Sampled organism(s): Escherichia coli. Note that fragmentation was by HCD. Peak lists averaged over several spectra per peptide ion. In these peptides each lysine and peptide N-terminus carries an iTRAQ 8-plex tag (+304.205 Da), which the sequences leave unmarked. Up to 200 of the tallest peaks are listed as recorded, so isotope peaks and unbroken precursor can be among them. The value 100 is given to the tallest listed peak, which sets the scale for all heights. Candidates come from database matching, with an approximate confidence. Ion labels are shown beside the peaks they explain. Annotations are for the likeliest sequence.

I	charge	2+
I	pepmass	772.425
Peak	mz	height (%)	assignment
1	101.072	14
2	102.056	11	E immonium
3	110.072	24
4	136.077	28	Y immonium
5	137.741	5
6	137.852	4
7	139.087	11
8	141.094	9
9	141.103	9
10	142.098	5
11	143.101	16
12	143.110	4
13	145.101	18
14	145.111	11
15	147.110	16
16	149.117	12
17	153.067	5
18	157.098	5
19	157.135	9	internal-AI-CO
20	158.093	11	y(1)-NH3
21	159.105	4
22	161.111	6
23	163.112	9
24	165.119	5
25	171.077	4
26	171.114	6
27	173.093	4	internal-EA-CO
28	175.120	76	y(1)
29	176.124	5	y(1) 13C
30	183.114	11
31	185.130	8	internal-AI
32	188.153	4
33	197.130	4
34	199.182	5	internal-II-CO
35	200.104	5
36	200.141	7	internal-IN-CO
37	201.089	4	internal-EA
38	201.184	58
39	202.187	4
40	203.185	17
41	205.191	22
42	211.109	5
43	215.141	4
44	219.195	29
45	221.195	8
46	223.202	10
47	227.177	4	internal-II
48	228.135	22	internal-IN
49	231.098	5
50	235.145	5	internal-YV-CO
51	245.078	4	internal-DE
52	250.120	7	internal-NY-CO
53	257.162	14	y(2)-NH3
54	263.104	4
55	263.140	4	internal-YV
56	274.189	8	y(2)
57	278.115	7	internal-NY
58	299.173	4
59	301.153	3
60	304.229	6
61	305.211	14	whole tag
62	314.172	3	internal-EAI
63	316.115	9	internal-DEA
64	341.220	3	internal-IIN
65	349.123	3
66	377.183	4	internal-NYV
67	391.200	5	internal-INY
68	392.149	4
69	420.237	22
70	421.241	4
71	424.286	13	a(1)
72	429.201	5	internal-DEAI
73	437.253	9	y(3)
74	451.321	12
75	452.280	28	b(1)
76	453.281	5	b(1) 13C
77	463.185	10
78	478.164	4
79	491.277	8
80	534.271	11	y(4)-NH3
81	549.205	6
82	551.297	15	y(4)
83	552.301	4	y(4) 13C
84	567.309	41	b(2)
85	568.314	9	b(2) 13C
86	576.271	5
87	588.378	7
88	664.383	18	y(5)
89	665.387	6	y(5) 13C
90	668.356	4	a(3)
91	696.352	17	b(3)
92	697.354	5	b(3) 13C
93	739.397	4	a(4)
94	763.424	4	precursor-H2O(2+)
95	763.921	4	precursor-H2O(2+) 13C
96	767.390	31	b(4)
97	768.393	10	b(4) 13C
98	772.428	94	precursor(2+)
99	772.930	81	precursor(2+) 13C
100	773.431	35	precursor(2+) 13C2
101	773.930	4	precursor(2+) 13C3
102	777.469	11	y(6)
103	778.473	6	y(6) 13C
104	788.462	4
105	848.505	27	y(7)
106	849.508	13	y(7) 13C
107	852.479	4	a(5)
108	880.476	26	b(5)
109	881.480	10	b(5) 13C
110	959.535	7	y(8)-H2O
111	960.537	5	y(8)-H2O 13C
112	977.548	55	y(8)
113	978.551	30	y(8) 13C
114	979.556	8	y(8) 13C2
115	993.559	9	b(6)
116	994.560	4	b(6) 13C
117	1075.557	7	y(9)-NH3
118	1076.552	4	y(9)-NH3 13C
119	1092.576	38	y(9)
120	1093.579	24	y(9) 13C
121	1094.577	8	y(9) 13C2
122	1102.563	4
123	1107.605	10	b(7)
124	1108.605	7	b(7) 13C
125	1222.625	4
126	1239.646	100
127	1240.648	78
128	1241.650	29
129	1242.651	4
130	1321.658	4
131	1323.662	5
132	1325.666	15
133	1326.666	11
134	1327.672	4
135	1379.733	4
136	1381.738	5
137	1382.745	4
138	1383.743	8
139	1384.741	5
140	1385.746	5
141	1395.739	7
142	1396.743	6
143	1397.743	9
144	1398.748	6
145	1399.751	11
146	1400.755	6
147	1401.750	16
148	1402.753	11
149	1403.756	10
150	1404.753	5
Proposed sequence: FDEAIINYVR
Conf.: very strong, 99%
Explained intensity: 55%; Species: Escherichia coli; Residues whose order the peaks leave open: none